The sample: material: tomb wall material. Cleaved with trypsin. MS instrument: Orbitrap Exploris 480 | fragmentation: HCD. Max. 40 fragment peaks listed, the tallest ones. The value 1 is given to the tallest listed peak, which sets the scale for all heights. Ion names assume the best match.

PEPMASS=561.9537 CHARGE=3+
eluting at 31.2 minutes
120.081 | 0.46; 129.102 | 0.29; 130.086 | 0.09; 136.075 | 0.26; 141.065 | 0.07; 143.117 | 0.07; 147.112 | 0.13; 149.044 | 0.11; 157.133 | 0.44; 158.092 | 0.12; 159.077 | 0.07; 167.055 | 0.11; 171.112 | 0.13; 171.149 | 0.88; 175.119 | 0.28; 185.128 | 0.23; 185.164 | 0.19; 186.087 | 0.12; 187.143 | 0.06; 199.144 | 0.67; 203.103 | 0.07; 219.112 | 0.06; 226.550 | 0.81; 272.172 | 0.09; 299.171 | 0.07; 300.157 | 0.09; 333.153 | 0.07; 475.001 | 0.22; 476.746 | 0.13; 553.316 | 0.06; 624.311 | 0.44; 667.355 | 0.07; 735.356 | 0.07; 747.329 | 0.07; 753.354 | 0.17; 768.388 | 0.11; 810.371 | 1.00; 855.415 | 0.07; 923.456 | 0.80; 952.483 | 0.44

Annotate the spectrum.
- immonium F, 120.081
- immonium Y, 136.075
- a(2), 157.133
- y(1)-NH3, 158.092
- y(1), 175.119
- b(2), 185.128
- b(3), 299.171
- NAF internal, 333.153
- y(8)++, 476.746
- y(5), 667.355
- y(8), 952.483

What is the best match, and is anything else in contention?
AINAFTNPSTNSYKR (99%)

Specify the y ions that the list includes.
y1, y5 and y8.

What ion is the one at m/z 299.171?
You are looking at b(3) at m/z 299.171, which corresponds to the first 3 residues (AIN), charge 1+.

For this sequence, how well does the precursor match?
Theory gives m/z 561.9532; the error is then +1.0 ppm.

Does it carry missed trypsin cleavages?
Missed sites: 1, after K14.